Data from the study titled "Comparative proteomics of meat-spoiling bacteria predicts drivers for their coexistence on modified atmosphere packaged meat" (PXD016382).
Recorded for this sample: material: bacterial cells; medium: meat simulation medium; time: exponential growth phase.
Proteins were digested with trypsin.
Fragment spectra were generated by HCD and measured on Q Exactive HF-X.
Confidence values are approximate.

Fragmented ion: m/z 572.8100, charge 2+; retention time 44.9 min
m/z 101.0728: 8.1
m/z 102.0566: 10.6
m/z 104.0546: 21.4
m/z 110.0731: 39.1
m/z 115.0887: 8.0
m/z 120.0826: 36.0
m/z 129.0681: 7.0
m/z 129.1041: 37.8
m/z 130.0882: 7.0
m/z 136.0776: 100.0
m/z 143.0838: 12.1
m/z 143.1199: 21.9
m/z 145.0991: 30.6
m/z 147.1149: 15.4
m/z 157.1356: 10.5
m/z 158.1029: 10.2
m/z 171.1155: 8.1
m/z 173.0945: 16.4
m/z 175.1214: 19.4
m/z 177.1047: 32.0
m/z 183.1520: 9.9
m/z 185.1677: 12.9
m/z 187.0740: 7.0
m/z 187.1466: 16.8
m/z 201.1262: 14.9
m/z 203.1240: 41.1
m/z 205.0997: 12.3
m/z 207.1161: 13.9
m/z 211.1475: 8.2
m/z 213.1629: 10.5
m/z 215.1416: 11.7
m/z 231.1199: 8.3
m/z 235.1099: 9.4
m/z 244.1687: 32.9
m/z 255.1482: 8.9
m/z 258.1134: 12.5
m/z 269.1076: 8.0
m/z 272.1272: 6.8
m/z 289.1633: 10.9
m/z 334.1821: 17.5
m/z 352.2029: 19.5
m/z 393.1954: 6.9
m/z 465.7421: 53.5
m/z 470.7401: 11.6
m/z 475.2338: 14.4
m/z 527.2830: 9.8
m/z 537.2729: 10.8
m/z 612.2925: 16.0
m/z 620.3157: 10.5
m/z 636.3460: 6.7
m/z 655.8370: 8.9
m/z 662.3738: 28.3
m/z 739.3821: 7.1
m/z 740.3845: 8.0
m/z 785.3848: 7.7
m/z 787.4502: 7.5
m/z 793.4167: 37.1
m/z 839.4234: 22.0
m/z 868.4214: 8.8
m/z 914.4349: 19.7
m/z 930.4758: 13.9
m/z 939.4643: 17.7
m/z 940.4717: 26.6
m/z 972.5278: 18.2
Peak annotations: 175.1214: y1 | 662.3738: y6 | 793.4167: y7 | 930.4758: y8 | 465.7421: y8²⁺ | 215.1416: b2 | 352.2029: b3 | 187.1466: a2 | 104.0546: M immonium | 110.0731: H immonium
Top hit: TLHMSMLGVR
Chance of being right: 90%
Monoisotopic mass: 1143.5893 Da; Precursor error: +14.1 ppm; Bond coverage: 4 of 9; Order taken from the database: T1-L2, S5-V9